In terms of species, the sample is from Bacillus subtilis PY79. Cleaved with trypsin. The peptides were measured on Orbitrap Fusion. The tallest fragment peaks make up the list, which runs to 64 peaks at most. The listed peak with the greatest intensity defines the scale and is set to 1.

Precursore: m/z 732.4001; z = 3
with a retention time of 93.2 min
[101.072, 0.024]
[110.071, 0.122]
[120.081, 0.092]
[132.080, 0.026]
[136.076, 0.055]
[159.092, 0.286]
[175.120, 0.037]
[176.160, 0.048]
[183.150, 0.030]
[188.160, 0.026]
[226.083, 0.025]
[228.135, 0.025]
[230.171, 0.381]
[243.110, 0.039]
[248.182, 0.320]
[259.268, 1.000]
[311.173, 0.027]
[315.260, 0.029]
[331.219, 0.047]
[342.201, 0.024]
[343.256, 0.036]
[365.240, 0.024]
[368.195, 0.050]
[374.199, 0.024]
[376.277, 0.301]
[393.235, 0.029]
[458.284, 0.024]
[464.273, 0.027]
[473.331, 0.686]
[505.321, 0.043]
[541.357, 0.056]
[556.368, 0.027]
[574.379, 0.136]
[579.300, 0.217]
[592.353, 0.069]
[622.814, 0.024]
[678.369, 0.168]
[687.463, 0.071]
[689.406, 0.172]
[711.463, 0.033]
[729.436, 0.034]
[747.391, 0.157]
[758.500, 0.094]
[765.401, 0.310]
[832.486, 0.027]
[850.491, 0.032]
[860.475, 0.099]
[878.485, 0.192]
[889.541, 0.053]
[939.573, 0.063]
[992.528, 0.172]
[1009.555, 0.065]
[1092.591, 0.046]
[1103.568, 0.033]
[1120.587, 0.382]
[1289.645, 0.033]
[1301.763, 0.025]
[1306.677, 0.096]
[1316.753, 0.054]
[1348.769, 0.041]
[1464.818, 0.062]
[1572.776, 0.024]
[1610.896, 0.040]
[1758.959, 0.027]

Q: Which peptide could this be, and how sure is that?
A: [TMT6plex]-YADVSLNQWMALTPK[TMT6plex] - high

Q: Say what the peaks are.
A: 101.072 Imm-Q; 136.076 Imm-Y; 159.092 Imm-W; 228.135 int(LN); 230.171 tag ion; 243.110 int(NQ); 365.240 a1; 376.277 y1; 393.235 b1; 464.273 b2; 473.331 y2; 556.368 y3-18; 574.379 y3; 579.300 b3; 678.369 b4; 687.463 y4; 747.391 b5-18; 758.500 y5; 765.401 b5; 850.491 a6; 860.475 b6-18; 878.485 b6; 889.541 y6; 992.528 b7; 1092.591 a8; 1103.568 b8-17; 1120.587 b8; 1289.645 b9-17; 1306.677 b9

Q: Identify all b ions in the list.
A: b1, b2, b3, b4, b5, b6, b7, b8 and b9.

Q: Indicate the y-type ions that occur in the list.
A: y1, y2, y3, y4, y5 and y6.

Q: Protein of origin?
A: Oxalate decarboxylase OxdD (oxdD, O34767), residues 348 to 362.